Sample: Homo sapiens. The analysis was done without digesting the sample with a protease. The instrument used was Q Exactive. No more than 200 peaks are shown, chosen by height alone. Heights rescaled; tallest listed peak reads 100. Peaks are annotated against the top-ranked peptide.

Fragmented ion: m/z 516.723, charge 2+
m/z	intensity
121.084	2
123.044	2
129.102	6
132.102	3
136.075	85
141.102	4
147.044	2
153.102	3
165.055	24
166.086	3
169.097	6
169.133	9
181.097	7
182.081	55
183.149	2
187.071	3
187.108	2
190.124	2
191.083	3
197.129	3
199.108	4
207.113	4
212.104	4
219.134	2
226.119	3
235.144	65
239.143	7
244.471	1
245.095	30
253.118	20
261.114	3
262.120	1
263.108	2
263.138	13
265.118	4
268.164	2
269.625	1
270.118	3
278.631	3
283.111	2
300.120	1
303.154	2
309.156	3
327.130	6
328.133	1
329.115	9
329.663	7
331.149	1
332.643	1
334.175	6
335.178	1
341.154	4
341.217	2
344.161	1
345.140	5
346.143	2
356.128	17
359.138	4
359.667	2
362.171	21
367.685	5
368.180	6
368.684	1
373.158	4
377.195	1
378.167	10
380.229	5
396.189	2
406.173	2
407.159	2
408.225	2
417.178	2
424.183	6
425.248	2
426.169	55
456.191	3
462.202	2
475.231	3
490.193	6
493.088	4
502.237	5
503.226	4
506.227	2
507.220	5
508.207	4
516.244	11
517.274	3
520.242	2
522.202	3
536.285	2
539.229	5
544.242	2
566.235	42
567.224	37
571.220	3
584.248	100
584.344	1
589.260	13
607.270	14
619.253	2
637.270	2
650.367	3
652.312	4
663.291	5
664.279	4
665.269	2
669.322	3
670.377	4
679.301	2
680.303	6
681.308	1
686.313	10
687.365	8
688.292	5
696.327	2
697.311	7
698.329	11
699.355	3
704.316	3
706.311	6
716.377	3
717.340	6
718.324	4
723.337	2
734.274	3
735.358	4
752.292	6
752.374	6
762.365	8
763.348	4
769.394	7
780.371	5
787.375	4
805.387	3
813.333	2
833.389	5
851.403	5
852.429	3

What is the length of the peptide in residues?
It contains 9 residues.

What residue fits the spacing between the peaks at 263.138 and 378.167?
The residue mass of aspartate (D) is 115.027, which matches the gap of 115.029.

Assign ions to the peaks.
ion	m/z
y1 +Y	182.081
y2 +M(+15.99)	329.115
y3 +P	426.169
y5 +GT	584.248
b2 +YV	263.138
b3 +D	378.167
b5 +AG	506.227
b6 +T	607.270
b7 +P	704.316
y2-CH4SO	265.118
y3-CH4SO	362.171
y5-CH4SO	520.242
y5-H2O	566.235
y6-H2O	637.270
y7-H2O	752.292
b6-H2O	589.260
b7-H2O	686.313
a2	235.144
p-NH3²⁺	508.207
int(TP-H2O)	181.097
int(DA)	187.071
int(TP)	199.108
int(PM(+15.99))	245.095
int(TPM(+15.99)-H2O)	328.133
int(DAGT)	345.140
int(TPM(+15.99))	346.143
Y immonium	136.075

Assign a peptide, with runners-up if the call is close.
YVDAGTPM(+15.99)Y
Est. probability: 99%

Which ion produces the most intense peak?
The identity of the m/z 584.248 peak is y5: the last 5 residues (GTPMY), charge 1+.

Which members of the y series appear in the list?
y1, y2, y3 and y5.